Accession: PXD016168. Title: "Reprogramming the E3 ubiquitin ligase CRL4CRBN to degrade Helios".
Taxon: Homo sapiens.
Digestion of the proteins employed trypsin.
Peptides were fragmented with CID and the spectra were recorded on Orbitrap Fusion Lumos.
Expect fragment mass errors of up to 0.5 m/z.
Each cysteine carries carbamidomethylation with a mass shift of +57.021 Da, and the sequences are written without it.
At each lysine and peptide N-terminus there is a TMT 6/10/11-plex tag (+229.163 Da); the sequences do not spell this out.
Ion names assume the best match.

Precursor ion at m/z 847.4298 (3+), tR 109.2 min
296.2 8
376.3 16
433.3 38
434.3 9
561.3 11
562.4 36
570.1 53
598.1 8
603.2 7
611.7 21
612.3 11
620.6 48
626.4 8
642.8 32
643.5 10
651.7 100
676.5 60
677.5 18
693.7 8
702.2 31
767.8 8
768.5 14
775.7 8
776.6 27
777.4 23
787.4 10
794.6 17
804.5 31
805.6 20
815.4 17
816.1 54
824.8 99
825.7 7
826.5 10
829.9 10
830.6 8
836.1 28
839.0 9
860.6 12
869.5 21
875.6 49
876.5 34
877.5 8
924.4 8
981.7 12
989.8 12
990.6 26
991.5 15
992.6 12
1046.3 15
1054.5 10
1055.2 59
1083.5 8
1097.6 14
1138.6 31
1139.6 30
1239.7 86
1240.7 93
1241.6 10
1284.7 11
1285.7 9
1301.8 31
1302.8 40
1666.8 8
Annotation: 376.3 (y1), 433.3 (y2), 434.3 (y2 iso1), 561.3 (b3), 562.4 (y3), 570.1 (b8²⁺), 603.2 (y9²⁺), 611.7 (b9-H2O²⁺), 620.6 (b9²⁺), 651.7 (y10²⁺), 676.5 (y4), 677.5 (y4 iso1), 693.7 (y11-NH3²⁺), 702.2 (y11²⁺), 775.7 (y12²⁺), 787.4 (y5-NH3), 804.5 (y5), 805.6 (y5 iso1), 824.8 (b13-H2O²⁺), 875.6 (y6), 876.5 (y6 iso1), 1054.5 (b17²⁺), 1083.5 (b18²⁺), 1138.6 (b8), 1239.7 (b9), 1284.7 (y10-NH3), 1285.7 (y10-NH3 iso1), 1301.8 (y10)
Suggested sequence: AEMSQTNFTPDTLAQNEGK
Match confidence: 0.99
Not ruled out: none in contention
Chemical formula: C102[13C]8H176N26[15N]2O38S | Monoisotopic mass: 2539.2630 Da | Mass error: +1.8 ppm | Bond coverage: 11 of 18